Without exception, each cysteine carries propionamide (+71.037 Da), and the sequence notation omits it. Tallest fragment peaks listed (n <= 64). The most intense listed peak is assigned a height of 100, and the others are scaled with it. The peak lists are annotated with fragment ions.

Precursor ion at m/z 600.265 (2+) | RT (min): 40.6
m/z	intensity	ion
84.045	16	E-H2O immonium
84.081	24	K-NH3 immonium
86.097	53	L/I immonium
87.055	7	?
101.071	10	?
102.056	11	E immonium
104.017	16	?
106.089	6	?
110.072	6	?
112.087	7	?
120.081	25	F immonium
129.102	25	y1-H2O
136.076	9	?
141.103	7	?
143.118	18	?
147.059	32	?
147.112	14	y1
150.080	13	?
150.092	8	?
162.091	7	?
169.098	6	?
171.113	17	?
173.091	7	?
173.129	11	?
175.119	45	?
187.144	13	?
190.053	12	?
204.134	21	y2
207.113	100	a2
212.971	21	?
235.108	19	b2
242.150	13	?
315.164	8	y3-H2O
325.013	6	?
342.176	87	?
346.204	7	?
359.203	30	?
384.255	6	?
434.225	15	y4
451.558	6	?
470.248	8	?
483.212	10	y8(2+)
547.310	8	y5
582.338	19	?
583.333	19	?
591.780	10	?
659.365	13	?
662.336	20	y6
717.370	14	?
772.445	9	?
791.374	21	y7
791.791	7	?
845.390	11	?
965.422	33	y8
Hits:
* SFCEDLTEGK - confident
PTMs: only the fixed ones | Share of listed intensity explained: 44% | Cleavages seen: 7 of 9 | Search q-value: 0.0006 | Organism: Bos taurus | Precursor neutral mass: 1198.515 Da

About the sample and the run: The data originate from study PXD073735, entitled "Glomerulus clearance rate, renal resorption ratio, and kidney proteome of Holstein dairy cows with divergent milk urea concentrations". The sample analysed here came from Bos taurus. Recorded for this sample: strain: German Holstein; material: kidney cortex and medulla; medium: total mixed ration, 15% crude protein. Digestion protease: trypsin. Recorded on Q Exactive HF.